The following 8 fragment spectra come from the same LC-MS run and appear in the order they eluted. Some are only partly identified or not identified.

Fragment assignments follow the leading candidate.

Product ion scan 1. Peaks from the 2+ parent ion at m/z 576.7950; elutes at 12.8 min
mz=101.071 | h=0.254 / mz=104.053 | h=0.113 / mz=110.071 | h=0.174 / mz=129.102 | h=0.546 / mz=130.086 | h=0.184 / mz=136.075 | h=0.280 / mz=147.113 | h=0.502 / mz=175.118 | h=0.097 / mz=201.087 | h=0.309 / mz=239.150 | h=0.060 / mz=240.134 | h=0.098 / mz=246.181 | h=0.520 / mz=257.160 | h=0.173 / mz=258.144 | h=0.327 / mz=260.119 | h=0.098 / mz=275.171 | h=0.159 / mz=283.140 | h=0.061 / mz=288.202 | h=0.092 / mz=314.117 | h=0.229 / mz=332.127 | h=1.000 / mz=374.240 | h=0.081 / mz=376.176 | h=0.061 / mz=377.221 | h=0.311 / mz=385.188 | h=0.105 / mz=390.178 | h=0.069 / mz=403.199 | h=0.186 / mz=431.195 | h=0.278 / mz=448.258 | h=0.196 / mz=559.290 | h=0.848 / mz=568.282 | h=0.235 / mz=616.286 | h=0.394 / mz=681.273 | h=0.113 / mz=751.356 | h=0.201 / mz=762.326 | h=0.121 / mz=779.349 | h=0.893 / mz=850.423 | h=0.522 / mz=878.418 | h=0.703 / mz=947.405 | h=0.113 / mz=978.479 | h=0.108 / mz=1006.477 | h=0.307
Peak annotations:
- y1 +K, 147.113
- y2 +Q, 275.171
- y3 +V, 374.240
- b6, 616.286
- b7 +Y, 779.349
- b7^2, 390.178
- b8 +V, 878.418
- b9 +Q, 1006.477
- y1-H2O, 129.102
- y1-NH3, 130.086
- y2-H2O, 257.160
- y2-NH3, 258.144
- b7-NH3, 762.326
- b8-NH3^2, 431.195
- a7, 751.356
- a8, 850.423
- a9, 978.479
- prec-NH3^2, 568.282
- imm(Q), 101.071
- imm(M), 104.053
- imm(Y), 136.075
Candidate peptides: {"ARDMAAYVQK": 0.90}

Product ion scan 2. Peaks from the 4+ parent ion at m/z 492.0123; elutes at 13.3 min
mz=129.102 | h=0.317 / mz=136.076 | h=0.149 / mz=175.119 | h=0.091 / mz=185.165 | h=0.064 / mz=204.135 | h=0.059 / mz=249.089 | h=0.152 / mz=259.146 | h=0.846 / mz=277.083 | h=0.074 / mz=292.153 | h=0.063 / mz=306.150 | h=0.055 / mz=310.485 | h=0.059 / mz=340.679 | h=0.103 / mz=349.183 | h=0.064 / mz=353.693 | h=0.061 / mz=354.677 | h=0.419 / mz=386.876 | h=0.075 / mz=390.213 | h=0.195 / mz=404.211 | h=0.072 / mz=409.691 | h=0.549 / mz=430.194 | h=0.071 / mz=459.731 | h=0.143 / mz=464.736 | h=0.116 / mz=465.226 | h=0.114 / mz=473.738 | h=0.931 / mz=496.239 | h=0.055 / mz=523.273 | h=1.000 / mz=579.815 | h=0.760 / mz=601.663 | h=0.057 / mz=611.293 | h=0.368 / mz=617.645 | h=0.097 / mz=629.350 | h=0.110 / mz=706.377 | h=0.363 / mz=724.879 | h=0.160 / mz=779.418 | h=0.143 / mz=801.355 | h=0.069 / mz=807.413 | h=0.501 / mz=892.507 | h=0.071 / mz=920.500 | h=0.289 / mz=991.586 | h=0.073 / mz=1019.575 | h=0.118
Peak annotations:
- y1 +R, 175.119
- y4^2 +GRE, 259.146
- y7^2 +GED, 409.691
- y8^2 +K, 473.738
- y9^2 +V, 523.273
- y9^3, 349.183
- y10^2 +L, 579.815
- y10^3, 386.876
- y11^2 +V, 629.350
- b5, 611.293
- b5^2, 306.150
- b6^2 +P, 354.677
- b7 +V, 807.413
- b7^2, 404.211
- b8 +L, 920.500
- b9 +V, 1019.575
- b13^2, 724.879
- y7-NH3, 801.355
- y8-H2O^2, 464.736
- b3-H2O, 465.226
- a7, 779.418
- a8, 892.507
- KGED internal, 430.194
- imm(Y), 136.076
Candidate peptides: {"YYRGAPVLVKGEDGRER": 0.99}

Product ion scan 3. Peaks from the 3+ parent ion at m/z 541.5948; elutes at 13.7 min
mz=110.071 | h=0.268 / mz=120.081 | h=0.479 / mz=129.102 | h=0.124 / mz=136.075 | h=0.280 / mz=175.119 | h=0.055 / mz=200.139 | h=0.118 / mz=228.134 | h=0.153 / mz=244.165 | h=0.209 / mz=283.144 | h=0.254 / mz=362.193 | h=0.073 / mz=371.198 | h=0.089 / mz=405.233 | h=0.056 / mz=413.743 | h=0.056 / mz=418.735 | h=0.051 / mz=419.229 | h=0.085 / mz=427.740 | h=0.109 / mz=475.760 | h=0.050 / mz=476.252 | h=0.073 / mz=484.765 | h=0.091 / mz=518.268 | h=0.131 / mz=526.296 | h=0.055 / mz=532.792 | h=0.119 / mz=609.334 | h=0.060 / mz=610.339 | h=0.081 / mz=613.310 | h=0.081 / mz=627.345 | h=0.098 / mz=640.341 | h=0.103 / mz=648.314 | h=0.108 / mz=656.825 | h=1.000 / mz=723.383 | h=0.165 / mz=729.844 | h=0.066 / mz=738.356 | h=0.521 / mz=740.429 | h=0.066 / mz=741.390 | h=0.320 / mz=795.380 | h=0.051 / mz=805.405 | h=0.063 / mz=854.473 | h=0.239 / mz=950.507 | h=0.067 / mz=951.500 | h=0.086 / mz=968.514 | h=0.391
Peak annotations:
- y1 +R, 175.119
- y5, 518.268
- y10^2, 613.310
- y11^2 +S, 656.825
- y12^2 +Y, 738.356
- y11-NH3^2, 648.314
- y12-NH3^2, 729.844
- a2, 283.144
- imm(F), 120.081
- imm(Y), 136.075
Candidate peptides: {"FYSYRMEKGQTGR": 0.90}

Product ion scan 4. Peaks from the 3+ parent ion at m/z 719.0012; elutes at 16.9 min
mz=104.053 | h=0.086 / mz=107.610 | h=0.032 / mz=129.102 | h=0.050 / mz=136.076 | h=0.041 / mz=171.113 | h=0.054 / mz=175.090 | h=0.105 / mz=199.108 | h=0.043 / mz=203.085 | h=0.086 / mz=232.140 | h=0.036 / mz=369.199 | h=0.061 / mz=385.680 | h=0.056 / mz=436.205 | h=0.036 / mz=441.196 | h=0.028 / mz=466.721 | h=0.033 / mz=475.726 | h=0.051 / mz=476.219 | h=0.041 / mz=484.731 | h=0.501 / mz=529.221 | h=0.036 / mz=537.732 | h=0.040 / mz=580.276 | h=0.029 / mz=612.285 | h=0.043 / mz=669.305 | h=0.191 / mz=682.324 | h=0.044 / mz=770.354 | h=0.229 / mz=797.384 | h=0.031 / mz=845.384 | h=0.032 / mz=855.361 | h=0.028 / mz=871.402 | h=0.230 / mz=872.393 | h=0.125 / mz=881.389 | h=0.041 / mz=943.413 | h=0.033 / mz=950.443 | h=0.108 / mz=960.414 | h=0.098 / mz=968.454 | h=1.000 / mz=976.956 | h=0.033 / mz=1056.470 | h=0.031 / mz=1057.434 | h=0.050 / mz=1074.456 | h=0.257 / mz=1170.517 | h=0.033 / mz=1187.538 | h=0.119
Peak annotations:
- y2 +GR, 232.140
- y3 +H, 369.199
- y5 +NE, 612.285
- y6 +G, 669.305
- y7 +T, 770.354
- y7^2, 385.680
- y8 +T, 871.402
- y8^2, 436.205
- y9 +P, 968.454
- y9^2, 484.731
- y17^2, 976.956
- b2 +MA, 203.085
- b6, 682.324
- b7 +Y, 845.384
- b8 +D, 960.414
- b9 +N, 1074.456
- b9^2, 537.732
- b10 +L, 1187.538
- y9-H2O, 950.443
- y9-H2O^2, 475.726
- y9-NH3^2, 476.219
- b9-NH3, 1057.434
- b9-NH3^2, 529.221
- b10-NH3, 1170.517
- a2, 175.090
- PT-CO internal, 171.113
- PT internal, 199.108
- imm(M), 104.053
- imm(Y), 136.076
Candidate peptides: {"MASTKYYDNLPTTGNEHGR": 0.99}

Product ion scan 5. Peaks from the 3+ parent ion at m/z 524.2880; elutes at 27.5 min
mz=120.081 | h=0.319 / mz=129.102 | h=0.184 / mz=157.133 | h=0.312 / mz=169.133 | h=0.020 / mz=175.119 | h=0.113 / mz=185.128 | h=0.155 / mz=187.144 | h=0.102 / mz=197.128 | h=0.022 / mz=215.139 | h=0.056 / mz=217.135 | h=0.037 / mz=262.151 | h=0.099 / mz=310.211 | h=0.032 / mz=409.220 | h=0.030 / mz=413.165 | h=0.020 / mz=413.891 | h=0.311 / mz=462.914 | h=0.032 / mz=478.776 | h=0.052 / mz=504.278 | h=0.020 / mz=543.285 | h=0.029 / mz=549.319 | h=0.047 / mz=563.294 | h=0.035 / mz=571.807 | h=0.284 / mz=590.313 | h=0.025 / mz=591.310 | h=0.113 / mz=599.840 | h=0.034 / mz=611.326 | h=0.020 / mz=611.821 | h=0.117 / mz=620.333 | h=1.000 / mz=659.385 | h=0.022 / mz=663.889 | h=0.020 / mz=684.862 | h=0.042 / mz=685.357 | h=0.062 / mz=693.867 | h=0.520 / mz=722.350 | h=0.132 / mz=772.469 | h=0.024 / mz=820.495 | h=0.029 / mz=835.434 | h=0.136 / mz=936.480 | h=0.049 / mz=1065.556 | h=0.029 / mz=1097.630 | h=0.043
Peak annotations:
- y1 +R, 175.119
- y7^2, 478.776
- y9^2 +GE, 571.807
- y10^2 +P, 620.333
- y10^3, 413.891
- y11^2 +F, 693.867
- y11^3, 462.914
- b2 +AI, 185.128
- y9-NH3^2, 563.294
- y10-H2O^2, 611.326
- y11-H2O^2, 684.862
- y11-NH3^2, 685.357
- b11-H2O^2, 611.821
- a2, 157.133
- PGEE internal, 413.165
- imm(F), 120.081
Candidate peptides: {"AIFPGEELHFVRR": 0.90}
Probable co-eluting peptide: LTLMSESLR/2 at m/z 525.29, with b2 215.139, y4 504.278, y5 591.310, y6 722.350, y7 835.434, y8 936.480

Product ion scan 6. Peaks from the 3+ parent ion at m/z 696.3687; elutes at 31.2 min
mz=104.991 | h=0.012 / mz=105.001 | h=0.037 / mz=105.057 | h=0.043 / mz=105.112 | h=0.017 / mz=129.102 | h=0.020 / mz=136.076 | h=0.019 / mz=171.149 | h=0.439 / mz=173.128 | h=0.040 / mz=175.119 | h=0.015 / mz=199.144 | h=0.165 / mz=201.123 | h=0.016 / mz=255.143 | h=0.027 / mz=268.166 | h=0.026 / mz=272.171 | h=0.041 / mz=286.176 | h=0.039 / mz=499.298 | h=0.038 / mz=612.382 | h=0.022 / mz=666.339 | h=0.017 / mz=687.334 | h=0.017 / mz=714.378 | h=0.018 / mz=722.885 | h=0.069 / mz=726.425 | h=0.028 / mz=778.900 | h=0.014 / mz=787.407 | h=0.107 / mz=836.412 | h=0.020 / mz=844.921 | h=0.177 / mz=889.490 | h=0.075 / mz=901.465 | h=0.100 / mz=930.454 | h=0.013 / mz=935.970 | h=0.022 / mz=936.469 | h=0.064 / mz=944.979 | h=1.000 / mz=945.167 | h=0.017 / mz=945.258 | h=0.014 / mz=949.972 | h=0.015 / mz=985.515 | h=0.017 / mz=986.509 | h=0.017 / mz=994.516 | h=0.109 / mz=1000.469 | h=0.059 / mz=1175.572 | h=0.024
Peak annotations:
- y1 +R, 175.119
- y2 +P, 272.171
- y4 +NI, 499.298
- y5 +L, 612.382
- y6 +N, 726.425
- y7 +Y, 889.490
- y10 +GND, 1175.572
- y11^2 +R, 666.339
- y12^2 +I, 722.885
- y13^2 +E, 787.407
- y14^2 +D, 844.921
- y15^2 +L, 901.465
- y16^2 +S, 944.979
- y17^2 +V, 994.516
- b2 +VV, 199.144
- b3 +S, 286.176
- y2-NH3, 255.143
- y8-H2O, 986.509
- y12-NH3^2, 714.378
- y13-NH3^2, 778.900
- y14-NH3^2, 836.412
- y16-H2O^2, 935.970
- y16-NH3^2, 936.469
- y17-H2O^2, 985.515
- b3-H2O, 268.166
- a2, 171.149
- SL-CO internal, 173.128
- SL internal, 201.123
- imm(Y), 136.076
Candidate peptides: {"VVSLDEIRGNDYNLNIPR": 0.99}

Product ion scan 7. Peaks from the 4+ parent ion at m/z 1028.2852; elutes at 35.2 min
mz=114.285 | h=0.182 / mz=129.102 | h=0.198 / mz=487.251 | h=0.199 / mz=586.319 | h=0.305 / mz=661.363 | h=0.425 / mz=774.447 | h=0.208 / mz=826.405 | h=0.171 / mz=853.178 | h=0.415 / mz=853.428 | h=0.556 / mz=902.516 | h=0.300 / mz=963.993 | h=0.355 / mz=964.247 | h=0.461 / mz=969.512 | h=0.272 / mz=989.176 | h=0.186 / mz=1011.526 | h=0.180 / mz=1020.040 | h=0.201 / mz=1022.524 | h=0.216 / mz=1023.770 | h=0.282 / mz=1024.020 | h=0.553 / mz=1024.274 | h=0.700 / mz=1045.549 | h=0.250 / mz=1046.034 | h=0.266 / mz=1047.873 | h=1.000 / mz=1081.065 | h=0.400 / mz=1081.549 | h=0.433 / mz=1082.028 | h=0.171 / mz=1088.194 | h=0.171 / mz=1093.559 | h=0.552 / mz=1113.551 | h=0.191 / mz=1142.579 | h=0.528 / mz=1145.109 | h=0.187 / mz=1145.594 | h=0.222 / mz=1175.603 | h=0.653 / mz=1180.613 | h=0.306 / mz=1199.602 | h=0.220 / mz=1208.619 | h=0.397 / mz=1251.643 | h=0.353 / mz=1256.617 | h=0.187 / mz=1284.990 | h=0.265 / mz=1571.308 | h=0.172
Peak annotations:
- y7, 661.363
- y8 +I, 774.447
- y9 +Q, 902.516
- y19^2, 1045.549
- y20^2 +A, 1081.065
- y21^2 +K, 1145.109
- y22^2 +A, 1180.613
- y29^2, 1571.308
- y29^3, 1047.873
- y30^3 +H, 1093.559
- y31^3 +F, 1142.579
- y32^3 +V, 1175.603
- y33^3 +V, 1208.619
- y35^3 +TQ, 1284.990
- y35^4, 963.993
- b5, 487.251
- b6 +V, 586.319
- b9 +VFH, 969.512
- b15^2, 826.405
- b20-NH3^2, 1046.034
- prec-H2O^4, 1023.770
- prec-NH3^4, 1024.020
- y35^4 13C, 964.247
- prec-NH3^4 13C, 1024.274
Candidate peptides: {"SGITQVVFHPEVNQDVAKASQQLRSEDMIQISGTVAAR": 0.90}

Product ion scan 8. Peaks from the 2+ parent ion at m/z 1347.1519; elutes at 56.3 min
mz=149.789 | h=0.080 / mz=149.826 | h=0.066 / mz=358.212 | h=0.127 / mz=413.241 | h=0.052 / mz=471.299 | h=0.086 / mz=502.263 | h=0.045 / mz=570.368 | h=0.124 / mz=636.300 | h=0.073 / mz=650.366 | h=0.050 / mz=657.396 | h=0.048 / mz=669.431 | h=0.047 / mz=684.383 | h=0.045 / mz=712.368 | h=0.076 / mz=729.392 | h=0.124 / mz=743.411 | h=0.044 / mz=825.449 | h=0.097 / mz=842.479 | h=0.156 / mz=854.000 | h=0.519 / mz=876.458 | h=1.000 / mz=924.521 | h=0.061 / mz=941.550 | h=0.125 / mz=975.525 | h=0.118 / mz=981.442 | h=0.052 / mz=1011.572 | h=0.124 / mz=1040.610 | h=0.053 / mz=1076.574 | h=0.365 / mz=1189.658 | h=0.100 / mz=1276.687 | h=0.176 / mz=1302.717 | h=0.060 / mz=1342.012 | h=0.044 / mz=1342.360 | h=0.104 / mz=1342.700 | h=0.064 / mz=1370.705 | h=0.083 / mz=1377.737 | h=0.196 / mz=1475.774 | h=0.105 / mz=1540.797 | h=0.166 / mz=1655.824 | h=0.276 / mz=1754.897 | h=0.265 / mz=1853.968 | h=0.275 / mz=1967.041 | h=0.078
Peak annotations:
- y9, 981.442
- b4, 413.241
Candidate peptides: {"ILDALAAGQDLTADMAAAGFADIMDGR": 0.60}

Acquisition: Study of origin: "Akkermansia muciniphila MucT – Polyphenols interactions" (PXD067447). The sample material stems from Akkermansia muciniphila ATCC BAA-835. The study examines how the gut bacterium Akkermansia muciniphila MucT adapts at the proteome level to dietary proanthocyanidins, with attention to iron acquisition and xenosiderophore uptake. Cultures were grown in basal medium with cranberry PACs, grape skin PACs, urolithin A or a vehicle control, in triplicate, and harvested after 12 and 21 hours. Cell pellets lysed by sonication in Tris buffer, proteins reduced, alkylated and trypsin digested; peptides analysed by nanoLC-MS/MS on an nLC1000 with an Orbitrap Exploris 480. Recorded for this sample: strain: MucT (ATCC BAA-835); material: cells; medium: basal medium; treatment: vehicle control; time: 21 h. Digestion was done with trypsin. MS2 spectra: HCD, acquired on Orbitrap Exploris 480.